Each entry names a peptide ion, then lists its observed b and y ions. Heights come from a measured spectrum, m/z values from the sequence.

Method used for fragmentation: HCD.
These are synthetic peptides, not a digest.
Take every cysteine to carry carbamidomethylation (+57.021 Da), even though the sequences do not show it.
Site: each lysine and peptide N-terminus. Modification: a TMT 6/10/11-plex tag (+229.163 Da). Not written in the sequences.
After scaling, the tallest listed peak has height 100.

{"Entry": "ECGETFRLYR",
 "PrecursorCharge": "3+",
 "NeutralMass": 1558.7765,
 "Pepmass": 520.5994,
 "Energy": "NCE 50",
 "mass_to_charge": [175.119, 226.137, 338.182, 359.213, 377.722, 451.266, 519.243, 521.277, 555.266, 576.265, 601.293, 705.307, 806.355, 953.424],
 "rel_int": [100, 4, 29, 62, 3, 34, 47, 2, 3, 41, 2, 27, 6, 3],
 "ann": ["y1", "y3^2+", "y2", "b1", "y5^2+", "y3", "b2", "y8^2+", "b7^2+", "b3", "y9^2+", "b4", "b5", "b6"]}

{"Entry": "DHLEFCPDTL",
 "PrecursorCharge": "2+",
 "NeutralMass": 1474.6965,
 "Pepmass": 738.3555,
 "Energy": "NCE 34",
 "mass_to_charge": [132.102, 233.150, 345.197, 348.177, 436.229, 445.229, 482.256, 516.245, 595.340, 605.260, 622.284, 724.383, 871.451, 1031.482, 1243.562],
 "rel_int": [5, 29, 28, 3, 52, 47, 65, 31, 47, 9, 16, 100, 66, 45, 6],
 "ann": ["y1", "y2", "b1", "y3", "b5^2+", "y4", "b2", "b6^2+", "b3", "y5", "b8^2+", "b4", "b5", "b6", "b8"]}

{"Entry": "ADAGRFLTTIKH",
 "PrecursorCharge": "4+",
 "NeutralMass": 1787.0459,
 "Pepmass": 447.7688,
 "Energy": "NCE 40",
 "mass_to_charge": [156.077, 257.171, 301.207, 313.713, 350.701, 416.234, 424.235, 458.280, 480.777, 487.271, 513.335, 531.301, 544.293, 544.999, 581.825, 626.419, 638.367, 700.394],
 "rel_int": [100, 12, 17, 3, 27, 49, 13, 18, 12, 9, 37, 9, 6, 14, 18, 6, 8, 2],
 "ann": ["y1", "y2^2+", "b1", "y3^2+", "b5^2+", "b2", "b6^2+", "y10^3+", "b7^2+", "b3", "y2", "b8^2+", "b4", "b11^3+", "b9^2+", "y3", "b10^2+", "b5"]}

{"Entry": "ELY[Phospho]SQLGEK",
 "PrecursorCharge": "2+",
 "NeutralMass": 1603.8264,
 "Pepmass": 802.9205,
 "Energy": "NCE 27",
 "mass_to_charge": [359.213, 376.276, 472.297, 505.318, 562.340, 675.424, 715.327, 890.514, 930.417, 1043.501, 1100.523, 1133.544, 1229.565, 1246.628],
 "rel_int": [100, 100, 38, 22, 76, 37, 30, 28, 27, 38, 15, 21, 32, 36],
 "ann": ["b1", "y1", "b2", "y2", "y3", "y4", "b3", "y6", "b5", "b6", "b7", "y7", "b8", "y8"]}

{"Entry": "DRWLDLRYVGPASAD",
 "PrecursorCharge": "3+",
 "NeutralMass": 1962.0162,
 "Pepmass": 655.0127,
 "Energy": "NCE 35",
 "mass_to_charge": [134.045, 205.082, 251.153, 292.114, 344.192, 345.197, 400.734, 458.248, 460.204, 501.298, 517.225, 592.841, 674.372, 723.906, 752.417, 800.462, 800.943, 809.920, 836.462, 879.978, 915.489, 1048.542],
 "rel_int": [37, 43, 19, 10, 3, 13, 7, 100, 5, 5, 6, 12, 6, 9, 20, 3, 11, 7, 36, 32, 33, 25],
 "ann": ["y1", "y2", "b2^2+", "y3", "b3^2+", "b1", "b4^2+", "b5^2+", "y5", "b2", "y6", "b7^2+", "b8^2+", "b9^2+", "b10^2+", "b4", "b11^2+", "y14^2+", "b12^2+", "b13^2+", "b5", "y10"]}

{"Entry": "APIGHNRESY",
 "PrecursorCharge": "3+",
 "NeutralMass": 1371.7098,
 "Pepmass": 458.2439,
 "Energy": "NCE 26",
 "mass_to_charge": [182.081, 269.113, 301.207, 353.216, 403.183, 410.237, 431.694, 488.288, 511.344, 536.762, 552.809, 554.257, 568.366, 596.325, 668.300, 805.359, 862.380],
 "rel_int": [21, 5, 56, 18, 66, 7, 29, 6, 28, 10, 14, 11, 94, 38, 100, 23, 55],
 "ann": ["y1", "y2", "b1", "b5^2+", "y6^2+", "b6^2+", "y7^2+", "b7^2+", "b3", "y9^2+", "b8^2+", "y4", "b4", "b9^2+", "y5", "y6", "y7"]}

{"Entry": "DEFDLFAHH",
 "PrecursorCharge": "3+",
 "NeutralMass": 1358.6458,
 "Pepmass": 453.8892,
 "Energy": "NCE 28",
 "mass_to_charge": [156.077, 256.124, 293.136, 312.666, 345.197, 364.173, 370.180, 474.240, 511.241, 621.308, 624.325, 736.335, 739.352, 849.419],
 "rel_int": [20, 8, 9, 4, 5, 22, 1, 48, 40, 26, 13, 100, 7, 18],
 "ann": ["y1", "y4^2+", "y2", "y5^2+", "b1", "y3", "y6^2+", "b2", "y4", "b3", "y5", "b4", "y6", "b5"]}

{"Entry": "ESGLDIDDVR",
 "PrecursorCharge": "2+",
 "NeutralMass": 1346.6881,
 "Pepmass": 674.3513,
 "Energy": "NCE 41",
 "mass_to_charge": [175.119, 274.187, 359.213, 389.214, 446.245, 503.266, 616.350, 617.325, 731.377, 844.461, 902.458, 959.488, 989.490, 1074.515, 1173.584],
 "rel_int": [34, 100, 12, 13, 7, 12, 7, 11, 34, 2, 1, 6, 5, 11, 1],
 "ann": ["y1", "y2", "b1", "y3", "b2", "b3", "b4", "y5", "b5", "b6", "y8", "b7", "y9", "b8", "b9"]}

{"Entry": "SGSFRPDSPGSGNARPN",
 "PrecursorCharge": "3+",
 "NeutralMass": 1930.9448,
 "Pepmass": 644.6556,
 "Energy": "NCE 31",
 "mass_to_charge": [230.114, 382.716, 435.215, 488.756, 532.272, 869.422, 956.454],
 "rel_int": [10, 15, 5, 100, 15, 5, 15],
 "ann": ["y2", "b5^2+", "y9^2+", "b7^2+", "b8^2+", "y9", "y10"]}

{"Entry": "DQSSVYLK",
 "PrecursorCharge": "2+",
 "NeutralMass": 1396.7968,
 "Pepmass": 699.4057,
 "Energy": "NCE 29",
 "mass_to_charge": [345.197, 376.276, 473.256, 489.360, 560.288, 647.320, 652.423, 746.388, 751.492, 838.524, 909.452, 925.556, 1022.536, 1053.614],
 "rel_int": [97, 100, 40, 47, 37, 43, 83, 76, 14, 34, 74, 69, 84, 85],
 "ann": ["b1", "y1", "b2", "y2", "b3", "b4", "y3", "b5", "y4", "y5", "b6", "y6", "b7", "y7"]}